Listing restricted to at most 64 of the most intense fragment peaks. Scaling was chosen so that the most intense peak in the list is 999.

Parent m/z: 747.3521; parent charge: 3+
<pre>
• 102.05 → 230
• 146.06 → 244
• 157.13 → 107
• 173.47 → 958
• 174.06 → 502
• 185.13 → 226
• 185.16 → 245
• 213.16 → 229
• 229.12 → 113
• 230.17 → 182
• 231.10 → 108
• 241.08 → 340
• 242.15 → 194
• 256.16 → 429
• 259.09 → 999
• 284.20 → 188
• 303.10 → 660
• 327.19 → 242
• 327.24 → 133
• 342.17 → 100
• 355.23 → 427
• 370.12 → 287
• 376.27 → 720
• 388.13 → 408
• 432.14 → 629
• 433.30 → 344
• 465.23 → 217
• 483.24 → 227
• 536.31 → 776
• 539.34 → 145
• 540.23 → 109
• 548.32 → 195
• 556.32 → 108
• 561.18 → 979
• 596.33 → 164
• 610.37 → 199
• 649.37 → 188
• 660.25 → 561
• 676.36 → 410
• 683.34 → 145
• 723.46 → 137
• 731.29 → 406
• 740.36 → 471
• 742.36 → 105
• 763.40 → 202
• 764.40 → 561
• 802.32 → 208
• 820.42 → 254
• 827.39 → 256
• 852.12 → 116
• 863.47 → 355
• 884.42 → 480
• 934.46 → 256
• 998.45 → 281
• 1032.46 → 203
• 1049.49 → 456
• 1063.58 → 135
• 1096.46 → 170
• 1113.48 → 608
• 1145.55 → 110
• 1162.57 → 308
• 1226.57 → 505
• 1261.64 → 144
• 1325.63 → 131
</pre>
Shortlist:
1. [Acetyl]-MEEEVAALVIDNGSGM[Oxidation]C[Carbamidomethyl]K[TMT6plex] (0.99)
PTMs: acetylation on the N-terminus, oxidation on M16, carbamidomethylation on C17 and a TMT 6/10/11-plex tag on K18
Elemental formula: C89[13C]4H155N22[15N]O34S3
Calculated monoisotopic mass: 2239.0373 Da
Backbone bonds with an ion: 17 of 17
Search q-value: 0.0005
Protein match: Actin (CTHT_0062070, G0SE15)
Position in protein: 1-18
Precursor neutral mass: 2239.034 Da
Order taken from the database: none
Matched peaks:
<pre>
• 102.05 → 230 = E immonium
• 146.06 → 244 = a1
• 157.13 → 107 = internal AL-CO
• 173.47 → 958 = ?
• 174.06 → 502 = b1
• 185.13 → 226 = internal AL
• 185.16 → 245 = internal LV-CO
• 213.16 → 229 = internal LV
• 229.12 → 113 = internal EV
• 230.17 → 182 = whole tag
• 231.10 → 108 = internal EE-CO
• 241.08 → 340 = internal EE-H2O
• 242.15 → 194 = internal VAA
• 256.16 → 429 = internal AAL
• 259.09 → 999 = internal EE
• 284.20 → 188 = internal ALV
• 303.10 → 660 = b2
• 327.19 → 242 = ?
• 327.24 → 133 = ?
• 342.17 → 100 = y3++
• 355.23 → 427 = internal VAAL
• 370.12 → 287 = internal EEE-H2O
• 376.27 → 720 = y1
• 388.13 → 408 = internal EEE
• 432.14 → 629 = b3
• 433.30 → 344 = ?
• 465.23 → 217 = ?
• 483.24 → 227 = ?
• 536.31 → 776 = y2
• 539.34 → 145 = ?
• 540.23 → 109 = ?
• 548.32 → 195 = ?
• 556.32 → 108 = ?
• 561.18 → 979 = b4
• 596.33 → 164 = ?
• 610.37 → 199 = ?
• 649.37 → 188 = ?
• 660.25 → 561 = b5
• 676.36 → 410 = y4-CH4SO
• 683.34 → 145 = y3
• 723.46 → 137 = ?
• 731.29 → 406 = b6
• 740.36 → 471 = y4
• 742.36 → 105 = ?
• 763.40 → 202 = y5-CH4SO
• 764.40 → 561 = ?
• 802.32 → 208 = b7
• 820.42 → 254 = y6-CH4SO
• 827.39 → 256 = y5
• 852.12 → 116 = ?
• 863.47 → 355 = ?
• 884.42 → 480 = y6
• 934.46 → 256 = y7-CH4SO
• 998.45 → 281 = y7
• 1032.46 → 203 = ?
• 1049.49 → 456 = y8-CH4SO
• 1063.58 → 135 = ?
• 1096.46 → 170 = y8-NH3
• 1113.48 → 608 = y8
• 1145.55 → 110 = ?
• 1162.57 → 308 = y9-CH4SO
• 1226.57 → 505 = y9
• 1261.64 → 144 = y10-CH4SO
• 1325.63 → 131 = y10
</pre>

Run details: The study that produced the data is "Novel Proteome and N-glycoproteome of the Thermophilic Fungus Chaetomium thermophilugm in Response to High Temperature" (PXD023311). Species: Thermochaetoides thermophila. The protease here was trypsin. Instrument and fragmentation method: Q Exactive Plus, HCD.